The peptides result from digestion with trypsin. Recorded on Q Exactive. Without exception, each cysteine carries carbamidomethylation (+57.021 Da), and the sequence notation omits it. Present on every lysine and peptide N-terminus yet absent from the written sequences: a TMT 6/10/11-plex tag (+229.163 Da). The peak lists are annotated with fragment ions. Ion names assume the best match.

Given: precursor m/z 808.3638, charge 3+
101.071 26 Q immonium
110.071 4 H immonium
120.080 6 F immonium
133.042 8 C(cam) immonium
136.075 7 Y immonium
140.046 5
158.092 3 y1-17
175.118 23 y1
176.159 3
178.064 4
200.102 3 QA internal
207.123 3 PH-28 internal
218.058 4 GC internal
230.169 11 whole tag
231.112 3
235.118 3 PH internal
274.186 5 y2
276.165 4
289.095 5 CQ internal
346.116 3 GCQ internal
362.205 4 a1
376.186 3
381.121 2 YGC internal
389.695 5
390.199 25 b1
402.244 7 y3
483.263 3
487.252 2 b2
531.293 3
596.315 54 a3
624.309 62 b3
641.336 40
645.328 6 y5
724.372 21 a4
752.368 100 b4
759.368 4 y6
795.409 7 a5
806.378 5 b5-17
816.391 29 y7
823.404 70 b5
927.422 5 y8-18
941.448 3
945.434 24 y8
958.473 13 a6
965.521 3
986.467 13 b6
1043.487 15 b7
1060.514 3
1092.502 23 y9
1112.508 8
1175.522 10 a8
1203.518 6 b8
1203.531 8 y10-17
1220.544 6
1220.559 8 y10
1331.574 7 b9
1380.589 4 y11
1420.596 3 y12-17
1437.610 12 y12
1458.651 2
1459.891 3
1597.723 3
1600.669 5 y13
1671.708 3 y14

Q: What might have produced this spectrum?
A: CPHQAYGCQFEGNNEQVR - high, 99%

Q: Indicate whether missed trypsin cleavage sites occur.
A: The peptide contains none.

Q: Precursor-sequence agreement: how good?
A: That is an error of -2.1 ppm, since the calculated m/z is 808.3655.